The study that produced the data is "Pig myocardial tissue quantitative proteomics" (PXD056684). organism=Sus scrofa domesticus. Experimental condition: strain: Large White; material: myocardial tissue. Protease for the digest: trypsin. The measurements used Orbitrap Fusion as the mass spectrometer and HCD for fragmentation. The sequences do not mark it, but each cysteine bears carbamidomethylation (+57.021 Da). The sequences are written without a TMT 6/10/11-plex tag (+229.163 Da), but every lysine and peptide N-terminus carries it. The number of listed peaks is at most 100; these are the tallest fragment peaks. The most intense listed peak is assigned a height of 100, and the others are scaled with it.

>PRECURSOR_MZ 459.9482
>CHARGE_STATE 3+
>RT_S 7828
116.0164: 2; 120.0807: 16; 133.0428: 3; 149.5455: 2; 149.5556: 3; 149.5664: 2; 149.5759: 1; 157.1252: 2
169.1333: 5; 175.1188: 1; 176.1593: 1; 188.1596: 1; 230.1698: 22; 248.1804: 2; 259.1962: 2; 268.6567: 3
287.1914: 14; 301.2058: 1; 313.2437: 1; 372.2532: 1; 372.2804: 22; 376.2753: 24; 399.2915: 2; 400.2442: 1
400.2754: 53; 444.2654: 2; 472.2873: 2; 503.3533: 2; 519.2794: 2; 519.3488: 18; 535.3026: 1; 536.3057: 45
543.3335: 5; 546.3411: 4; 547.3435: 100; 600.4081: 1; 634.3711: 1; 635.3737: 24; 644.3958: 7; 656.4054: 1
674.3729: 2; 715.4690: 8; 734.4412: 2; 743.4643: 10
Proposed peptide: GIFPVVCK
Certainty: very high
Modified residues: only the fixed ones
Calculated monoisotopic mass: 1376.8256 Da
Bond coverage: 7 of 7
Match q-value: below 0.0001
Organism: Sus scrofa
Observed mass: 1376.823 Da
Fragment ions: 547.3435 b3; 400.2754 b2; 536.3057 y2; 376.2753 y1; 635.3737 y3; 230.1698 tag ion; 372.2804 a2; 519.3488 a3; 120.0807 imm F; 287.1914 b1; 743.4643 b5; 715.4690 a5; 644.3958 b4; 133.0428 imm C(cam); 268.6567 y2²⁺; 734.4412 y4; 259.1962 a1; 519.2794 y2-NH3